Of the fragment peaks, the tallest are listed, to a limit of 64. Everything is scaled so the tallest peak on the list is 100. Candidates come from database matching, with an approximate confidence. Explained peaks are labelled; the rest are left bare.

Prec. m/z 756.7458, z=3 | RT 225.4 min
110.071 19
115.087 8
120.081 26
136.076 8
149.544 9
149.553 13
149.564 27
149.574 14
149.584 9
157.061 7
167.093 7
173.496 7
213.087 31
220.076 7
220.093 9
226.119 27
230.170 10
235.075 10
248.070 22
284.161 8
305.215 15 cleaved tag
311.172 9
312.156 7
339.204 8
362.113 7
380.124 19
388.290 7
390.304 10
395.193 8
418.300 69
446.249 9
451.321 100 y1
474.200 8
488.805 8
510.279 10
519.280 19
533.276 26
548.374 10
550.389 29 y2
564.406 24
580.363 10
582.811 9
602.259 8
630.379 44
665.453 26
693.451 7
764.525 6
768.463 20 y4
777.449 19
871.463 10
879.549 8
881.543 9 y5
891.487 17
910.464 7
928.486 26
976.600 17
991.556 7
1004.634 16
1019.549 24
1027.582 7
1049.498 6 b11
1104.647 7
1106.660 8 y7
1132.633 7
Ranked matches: {"TSGVVTSC[Carbamidomethyl]TGVLPQLSMVK[TMTpro]": "90%"}
Molecular formula: C91[13C]7H171N23[15N]2O31S2; Theoretical neutral mass: 2267.2190 Da; Error: -1.5 ppm; Matched intensity: 19%; Bonds covered: 6 of 18; Protein: DNA replication licensing factor MCM2 (Mcm2, P97310); Position in protein: 308-326; Stretches of unproven order: T1-V11, P13-Q14, S16-M17

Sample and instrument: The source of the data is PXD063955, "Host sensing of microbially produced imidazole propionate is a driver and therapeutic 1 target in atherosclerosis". The sample derives from Mus musculus. Peptides were produced with trypsin as the protease. Instrument: Orbitrap Fusion, HCD.